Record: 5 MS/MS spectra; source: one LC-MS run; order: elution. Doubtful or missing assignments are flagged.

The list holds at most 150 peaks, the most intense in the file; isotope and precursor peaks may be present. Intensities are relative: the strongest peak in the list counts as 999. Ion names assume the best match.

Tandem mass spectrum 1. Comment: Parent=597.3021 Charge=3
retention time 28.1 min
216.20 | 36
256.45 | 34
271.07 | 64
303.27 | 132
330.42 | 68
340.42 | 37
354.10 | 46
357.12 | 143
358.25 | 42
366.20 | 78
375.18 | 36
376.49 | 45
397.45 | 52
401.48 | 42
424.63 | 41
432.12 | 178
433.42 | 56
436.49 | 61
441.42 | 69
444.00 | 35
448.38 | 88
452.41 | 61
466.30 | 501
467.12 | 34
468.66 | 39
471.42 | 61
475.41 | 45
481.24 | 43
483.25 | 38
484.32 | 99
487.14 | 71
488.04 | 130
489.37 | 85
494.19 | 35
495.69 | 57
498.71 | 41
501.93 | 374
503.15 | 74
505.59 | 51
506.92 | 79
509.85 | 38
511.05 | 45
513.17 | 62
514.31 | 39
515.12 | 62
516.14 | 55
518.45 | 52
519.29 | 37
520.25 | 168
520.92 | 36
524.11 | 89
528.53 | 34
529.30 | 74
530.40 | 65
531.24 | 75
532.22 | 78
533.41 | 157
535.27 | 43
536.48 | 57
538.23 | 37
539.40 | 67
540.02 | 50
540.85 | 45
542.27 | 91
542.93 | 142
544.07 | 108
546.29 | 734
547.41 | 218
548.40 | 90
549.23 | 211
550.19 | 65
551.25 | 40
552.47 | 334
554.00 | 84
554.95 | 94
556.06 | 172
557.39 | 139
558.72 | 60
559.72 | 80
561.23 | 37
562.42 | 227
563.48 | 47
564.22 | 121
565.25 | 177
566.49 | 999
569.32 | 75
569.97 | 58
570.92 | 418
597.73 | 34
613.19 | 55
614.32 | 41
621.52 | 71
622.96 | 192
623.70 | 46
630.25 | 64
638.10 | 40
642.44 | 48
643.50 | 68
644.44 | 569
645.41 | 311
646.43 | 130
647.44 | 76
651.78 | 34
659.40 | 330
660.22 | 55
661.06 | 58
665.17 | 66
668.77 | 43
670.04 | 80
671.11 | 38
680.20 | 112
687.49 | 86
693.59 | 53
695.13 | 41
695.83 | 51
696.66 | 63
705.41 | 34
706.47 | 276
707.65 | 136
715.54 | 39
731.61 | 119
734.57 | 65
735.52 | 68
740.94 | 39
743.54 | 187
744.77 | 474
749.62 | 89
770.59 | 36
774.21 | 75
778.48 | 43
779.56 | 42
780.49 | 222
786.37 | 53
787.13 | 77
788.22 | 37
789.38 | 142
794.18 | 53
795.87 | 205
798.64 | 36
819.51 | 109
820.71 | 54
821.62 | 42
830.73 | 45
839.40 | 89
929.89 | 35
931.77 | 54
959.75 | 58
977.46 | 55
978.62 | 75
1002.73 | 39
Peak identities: 303.27 [y3], 432.12 [y4], 546.29 [y5], 659.40 [y6], 542.27 [y10^2], 731.61 [y14^2], 488.04 [y14^3], 795.87 [y15^2], 839.40 [y16^2], 778.48 [b8], 466.30 [b9^2], 501.93 [b10^2], 566.49 [b11^2], 622.96 [b12^2], 680.20 [b13^2], 744.77 [b14^2], 557.39 [b11-H2O^2], 547.41 [y5+i], 660.22 [y6+i]
Ranking: {"ISQAVHAAH(+15.99)AEINEAGR": 0.55, "ISQAVH(+15.99)AAHAEINEAGR": 0.15, "something unlisted": 0.30}
The doubt is over which residue is modified.

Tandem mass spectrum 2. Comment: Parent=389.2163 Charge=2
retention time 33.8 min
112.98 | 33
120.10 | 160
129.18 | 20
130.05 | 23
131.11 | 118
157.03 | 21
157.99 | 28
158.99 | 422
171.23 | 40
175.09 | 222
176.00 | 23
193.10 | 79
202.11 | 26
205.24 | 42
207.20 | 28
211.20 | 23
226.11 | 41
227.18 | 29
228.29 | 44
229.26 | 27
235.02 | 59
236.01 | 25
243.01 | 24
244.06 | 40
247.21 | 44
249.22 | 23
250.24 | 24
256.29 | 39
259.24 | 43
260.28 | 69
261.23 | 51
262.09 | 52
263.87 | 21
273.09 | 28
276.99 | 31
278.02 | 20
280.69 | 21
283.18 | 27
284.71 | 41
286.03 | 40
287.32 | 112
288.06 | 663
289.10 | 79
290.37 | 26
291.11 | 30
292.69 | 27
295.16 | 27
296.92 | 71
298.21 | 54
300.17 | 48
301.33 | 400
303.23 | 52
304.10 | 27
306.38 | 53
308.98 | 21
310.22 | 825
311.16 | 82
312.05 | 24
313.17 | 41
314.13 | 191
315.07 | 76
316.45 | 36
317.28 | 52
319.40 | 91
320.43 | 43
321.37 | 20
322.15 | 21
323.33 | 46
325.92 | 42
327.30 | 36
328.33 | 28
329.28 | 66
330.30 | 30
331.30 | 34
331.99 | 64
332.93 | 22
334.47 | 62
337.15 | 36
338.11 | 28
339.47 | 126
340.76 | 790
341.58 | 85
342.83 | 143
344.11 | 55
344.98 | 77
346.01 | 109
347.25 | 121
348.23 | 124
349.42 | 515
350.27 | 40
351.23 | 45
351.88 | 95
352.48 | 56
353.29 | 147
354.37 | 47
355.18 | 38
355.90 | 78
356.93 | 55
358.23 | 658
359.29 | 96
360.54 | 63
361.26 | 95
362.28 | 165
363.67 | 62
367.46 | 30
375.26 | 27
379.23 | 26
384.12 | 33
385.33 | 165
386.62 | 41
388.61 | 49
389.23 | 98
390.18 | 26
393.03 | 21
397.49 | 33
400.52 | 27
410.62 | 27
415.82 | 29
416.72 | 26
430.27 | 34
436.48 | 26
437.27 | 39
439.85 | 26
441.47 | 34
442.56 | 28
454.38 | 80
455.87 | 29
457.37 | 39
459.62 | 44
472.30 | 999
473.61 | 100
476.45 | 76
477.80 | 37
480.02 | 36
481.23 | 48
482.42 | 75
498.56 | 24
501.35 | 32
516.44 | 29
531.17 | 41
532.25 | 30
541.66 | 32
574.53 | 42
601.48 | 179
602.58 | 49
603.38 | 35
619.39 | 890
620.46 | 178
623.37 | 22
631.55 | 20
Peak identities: 175.09 [y1], 288.06 [y2], 385.33 [y3], 472.30 [y4], 619.39 [y5], 310.22 [y5^2], 158.99 [b2], 131.11 [a2], 120.10 [Imm-F], 620.46 [y5+i]
Ranking: {"GTFSPLR": 0.85, "SAFPLSR": 0.10}
More than one peptide fits the precursor and some of the fragments.

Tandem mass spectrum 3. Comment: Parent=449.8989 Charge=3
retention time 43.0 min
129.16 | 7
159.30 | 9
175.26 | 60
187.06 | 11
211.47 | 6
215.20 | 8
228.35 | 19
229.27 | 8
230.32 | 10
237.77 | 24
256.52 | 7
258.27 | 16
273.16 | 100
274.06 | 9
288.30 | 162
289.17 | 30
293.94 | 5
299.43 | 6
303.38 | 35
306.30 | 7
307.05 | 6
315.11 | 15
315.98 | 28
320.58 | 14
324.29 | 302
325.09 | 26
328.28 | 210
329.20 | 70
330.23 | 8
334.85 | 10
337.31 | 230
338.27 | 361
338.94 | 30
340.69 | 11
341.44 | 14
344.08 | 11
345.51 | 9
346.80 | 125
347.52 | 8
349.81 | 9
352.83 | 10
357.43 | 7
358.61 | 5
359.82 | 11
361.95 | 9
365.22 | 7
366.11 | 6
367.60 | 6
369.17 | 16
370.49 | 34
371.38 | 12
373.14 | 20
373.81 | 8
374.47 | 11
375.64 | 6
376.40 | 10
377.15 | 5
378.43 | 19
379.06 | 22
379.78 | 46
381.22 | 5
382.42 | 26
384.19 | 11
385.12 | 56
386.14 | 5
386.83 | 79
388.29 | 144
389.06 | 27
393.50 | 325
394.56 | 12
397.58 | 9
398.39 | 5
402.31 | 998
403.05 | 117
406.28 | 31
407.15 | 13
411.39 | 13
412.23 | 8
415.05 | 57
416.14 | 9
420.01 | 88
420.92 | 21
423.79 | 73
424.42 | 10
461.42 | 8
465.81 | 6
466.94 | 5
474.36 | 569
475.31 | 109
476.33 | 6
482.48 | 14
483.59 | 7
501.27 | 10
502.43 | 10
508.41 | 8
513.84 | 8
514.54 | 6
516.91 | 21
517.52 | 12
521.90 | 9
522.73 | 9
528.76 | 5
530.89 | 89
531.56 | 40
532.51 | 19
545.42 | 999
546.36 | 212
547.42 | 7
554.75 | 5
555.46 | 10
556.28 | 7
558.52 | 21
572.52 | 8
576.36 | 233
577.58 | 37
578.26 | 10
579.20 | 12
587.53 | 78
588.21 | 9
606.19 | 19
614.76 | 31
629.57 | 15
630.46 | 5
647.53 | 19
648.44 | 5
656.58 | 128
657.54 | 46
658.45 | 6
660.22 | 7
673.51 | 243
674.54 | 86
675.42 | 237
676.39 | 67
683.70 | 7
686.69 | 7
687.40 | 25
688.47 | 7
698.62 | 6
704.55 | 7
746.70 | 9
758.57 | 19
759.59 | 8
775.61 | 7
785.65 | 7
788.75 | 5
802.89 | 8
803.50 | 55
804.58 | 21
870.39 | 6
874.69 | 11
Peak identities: 175.26 [y1], 288.30 [y2], 474.36 [y3], 237.77 [y3^2], 545.42 [y4], 273.16 [y4^2], 673.51 [y5], 337.31 [y5^2], 386.83 [y6^2], 303.38 [b2], 576.36 [b5], 675.42 [b6], 338.27 [b6^2], 803.50 [b7], 402.31 [b7^2], 530.89 [b9^2], 393.50 [b7-H2O^2], 475.31 [y3+i], 546.36 [y4+i], 674.54 [y5+i], 676.39 [b6+i], 804.58 [b7+i]
Ranking: {"C(+71.04)KGTDVQAWIR": 0.70, "something unlisted": 0.30}

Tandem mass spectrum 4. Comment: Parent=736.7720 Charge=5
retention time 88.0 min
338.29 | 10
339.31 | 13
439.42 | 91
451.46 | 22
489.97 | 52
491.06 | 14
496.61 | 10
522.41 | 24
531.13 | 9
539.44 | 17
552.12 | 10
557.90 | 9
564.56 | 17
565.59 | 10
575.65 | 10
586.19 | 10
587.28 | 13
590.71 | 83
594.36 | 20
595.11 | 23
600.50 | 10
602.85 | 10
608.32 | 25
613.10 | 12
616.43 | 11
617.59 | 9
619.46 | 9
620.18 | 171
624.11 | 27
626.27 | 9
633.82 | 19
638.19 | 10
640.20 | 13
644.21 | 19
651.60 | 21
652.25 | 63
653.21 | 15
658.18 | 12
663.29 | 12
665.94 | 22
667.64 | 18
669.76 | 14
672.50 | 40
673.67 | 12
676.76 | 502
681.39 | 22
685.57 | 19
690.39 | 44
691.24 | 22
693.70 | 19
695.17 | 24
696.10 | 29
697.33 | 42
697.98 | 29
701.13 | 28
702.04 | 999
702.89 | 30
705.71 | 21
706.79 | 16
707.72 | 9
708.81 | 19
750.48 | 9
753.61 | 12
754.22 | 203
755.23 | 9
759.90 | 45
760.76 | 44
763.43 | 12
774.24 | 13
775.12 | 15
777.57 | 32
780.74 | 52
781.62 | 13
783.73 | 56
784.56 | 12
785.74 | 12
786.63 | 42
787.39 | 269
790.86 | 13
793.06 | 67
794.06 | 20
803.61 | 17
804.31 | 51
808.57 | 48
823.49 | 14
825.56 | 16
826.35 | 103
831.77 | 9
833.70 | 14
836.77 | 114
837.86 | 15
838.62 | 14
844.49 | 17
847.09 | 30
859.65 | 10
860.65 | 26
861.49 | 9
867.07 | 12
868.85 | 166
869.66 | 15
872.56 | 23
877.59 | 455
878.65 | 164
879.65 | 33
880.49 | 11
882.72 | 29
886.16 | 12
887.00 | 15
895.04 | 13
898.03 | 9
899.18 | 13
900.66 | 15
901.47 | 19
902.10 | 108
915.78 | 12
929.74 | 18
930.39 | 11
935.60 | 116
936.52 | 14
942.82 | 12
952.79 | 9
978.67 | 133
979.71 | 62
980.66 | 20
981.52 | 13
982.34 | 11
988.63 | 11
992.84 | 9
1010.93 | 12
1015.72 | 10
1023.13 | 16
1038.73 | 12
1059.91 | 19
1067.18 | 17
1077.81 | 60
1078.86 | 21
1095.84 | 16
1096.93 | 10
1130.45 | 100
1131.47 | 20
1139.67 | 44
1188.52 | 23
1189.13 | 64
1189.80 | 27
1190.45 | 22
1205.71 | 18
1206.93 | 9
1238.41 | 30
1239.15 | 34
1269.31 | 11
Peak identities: 451.46 [y3], 780.74 [y6], 877.59 [y7], 439.42 [y7^2], 978.67 [y8], 1077.81 [y9], 681.39 [b7], 847.09 [b17^2], 1238.41 [b24^2], 868.85 [b25^3], 935.60 [b27^3], 522.41 [b5-NH3], 1130.45 [b22-H2O^2], 781.62 [y6+i], 878.65 [y7+i], 979.71 [y8+i], 1078.86 [y9+i]
Ranking: {"HSSLNAAHNTVTFAAGLHEC(+71.04)GSVVQVTPDTLIYR": 0.60, "something unlisted": 0.40}

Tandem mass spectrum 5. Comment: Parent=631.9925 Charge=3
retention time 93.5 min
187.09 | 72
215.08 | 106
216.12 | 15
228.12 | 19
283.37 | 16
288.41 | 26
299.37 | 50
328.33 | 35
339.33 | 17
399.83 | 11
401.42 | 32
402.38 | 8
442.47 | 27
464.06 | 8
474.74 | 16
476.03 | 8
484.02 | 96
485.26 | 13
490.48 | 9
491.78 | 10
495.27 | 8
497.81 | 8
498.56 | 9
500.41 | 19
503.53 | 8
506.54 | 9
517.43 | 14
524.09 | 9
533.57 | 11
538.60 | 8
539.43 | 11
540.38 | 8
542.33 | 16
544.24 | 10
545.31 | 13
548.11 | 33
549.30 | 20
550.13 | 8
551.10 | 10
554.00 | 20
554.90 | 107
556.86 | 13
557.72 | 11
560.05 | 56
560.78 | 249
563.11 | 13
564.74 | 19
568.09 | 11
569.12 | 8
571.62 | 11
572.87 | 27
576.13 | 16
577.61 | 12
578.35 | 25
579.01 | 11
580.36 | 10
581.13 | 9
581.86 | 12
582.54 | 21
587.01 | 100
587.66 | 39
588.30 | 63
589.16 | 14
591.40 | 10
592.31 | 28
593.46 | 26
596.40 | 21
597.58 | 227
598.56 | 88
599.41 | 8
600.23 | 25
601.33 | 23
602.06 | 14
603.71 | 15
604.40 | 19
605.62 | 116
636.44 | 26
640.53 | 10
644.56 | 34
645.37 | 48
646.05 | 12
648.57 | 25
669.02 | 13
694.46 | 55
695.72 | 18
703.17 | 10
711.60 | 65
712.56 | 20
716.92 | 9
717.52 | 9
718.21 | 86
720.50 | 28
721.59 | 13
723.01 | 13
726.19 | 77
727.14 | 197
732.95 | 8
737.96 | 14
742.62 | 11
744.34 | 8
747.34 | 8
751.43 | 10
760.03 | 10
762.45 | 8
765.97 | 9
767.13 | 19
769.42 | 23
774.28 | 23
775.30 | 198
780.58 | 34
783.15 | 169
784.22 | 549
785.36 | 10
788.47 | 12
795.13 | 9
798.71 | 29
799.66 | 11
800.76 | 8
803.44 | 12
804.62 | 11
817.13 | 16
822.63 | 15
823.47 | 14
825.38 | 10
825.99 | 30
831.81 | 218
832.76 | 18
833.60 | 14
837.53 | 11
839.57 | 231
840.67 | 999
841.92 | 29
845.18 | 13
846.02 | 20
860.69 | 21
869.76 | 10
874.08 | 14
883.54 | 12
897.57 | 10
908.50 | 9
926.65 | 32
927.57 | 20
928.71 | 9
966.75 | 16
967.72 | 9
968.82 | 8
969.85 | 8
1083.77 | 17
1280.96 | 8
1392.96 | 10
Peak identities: -
Ranking: no reliable match

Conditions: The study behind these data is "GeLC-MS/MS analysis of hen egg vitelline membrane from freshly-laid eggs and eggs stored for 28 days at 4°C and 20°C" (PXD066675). The sample comes from Gallus gallus. Freeze-dried vitelline membranes solubilised in SDS/β-mercaptoethanol, pooled, short SDS-PAGE concentration, in-gel trypsin digestion, C18 desalting; nanoLC (50 cm C18, 120 min gradient) on LTQ Orbitrap Velos Pro; XIC label-free quantification. Recorded for this sample: strain: Lohmann Tradition laying hens; material: egg vitelline membrane; time: 28 days storage; treatment: storage at 20 °C. The protease here was trypsin. Spectra were acquired on LTQ Orbitrap Velos. Fragment masses are of low resolution, good to about 0.5 m/z.